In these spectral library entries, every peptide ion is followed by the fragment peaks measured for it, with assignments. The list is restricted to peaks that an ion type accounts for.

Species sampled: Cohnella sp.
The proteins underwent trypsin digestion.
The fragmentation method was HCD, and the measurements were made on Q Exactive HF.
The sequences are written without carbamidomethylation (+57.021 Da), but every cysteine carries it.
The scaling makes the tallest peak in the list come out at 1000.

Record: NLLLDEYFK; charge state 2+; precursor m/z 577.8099
120.081/191 <F immonium>
129.103/70 <y1-H2O>
130.087/65 <y1-NH3>
136.077/81 <Y immonium>
147.113/112 <y1>
199.181/57 <LL-CO internal>
200.139/1000 <a2>
227.176/32 <LL internal>
228.135/354 <b2>
294.181/143 <y2>
341.218/187 <b3>
358.161/37 <LDE internal>
408.141/49 <DEY internal>
457.243/86 <y3>
521.227/29 <LDEY internal>
568.282/42 <y4-H2O>
586.288/125 <y4>
701.315/172 <y5>
814.397/437 <y6>
927.481/569 <y7>
Posterior probability: 0.99

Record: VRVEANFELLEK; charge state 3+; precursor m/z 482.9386
102.055/206 <E immonium>
120.081/1000 <F immonium>
129.102/308 <y1-H2O>
130.087/166 <y1-NH3>
147.113/313 <y1>
243.135/116 <EL internal>
249.124/150 <FE-CO internal>
258.143/207 <y2-H2O>
276.155/243 <y2>
277.119/137 <FE internal>
389.239/242 <y3>
473.755/330 <y8-NH3++>
502.325/472 <y4>
555.328/271 <b5>
613.355/121 <y5-H2O>
631.368/265 <y5>
669.367/567 <b6>
778.442/198 <y6>
928.453/128 <b8-NH3>
Posterior probability: 0.99

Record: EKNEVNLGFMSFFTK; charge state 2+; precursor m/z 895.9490
120.081/638 <F immonium>
129.103/1000 <y1-H2O>
147.113/521 <y1>
240.134/634 <b2-H2O>
248.162/390 <y2>
258.146/215 <b2>
372.187/239 <b3>
395.231/328 <y3>
582.286/326 <b5-H2O>
600.304/180 <b5>
629.329/251 <y5>
760.371/186 <y6>
763.374/197 <b13-H2O++>
831.427/228 <y14++>
886.944/692 <precursor-H2O++>
887.447/936 <precursor-NH3++>
964.460/960 <y8>
1077.552/318 <y9>
1191.593/956 <y10>
1290.658/393 <y11>
1533.750/314 <y13>
Posterior probability: 0.99

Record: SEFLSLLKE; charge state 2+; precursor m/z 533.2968
120.081/558 <F immonium>
148.061/91 <y1>
189.087/844 <a2>
201.123/120 <LS internal>
217.082/1000 <b2>
233.166/182 <FL-CO internal>
242.186/181 <LK internal>
259.128/86 <y2-NH3>
261.160/112 <FL internal>
276.156/428 <y2>
314.209/117 <LSL internal>
348.193/81 <FLS internal>
364.150/279 <b3>
389.239/204 <y3>
502.324/96 <y4>
571.351/87 <y5-H2O>
589.356/484 <y5>
702.439/304 <y6>
849.510/441 <y7>
Posterior probability: 0.99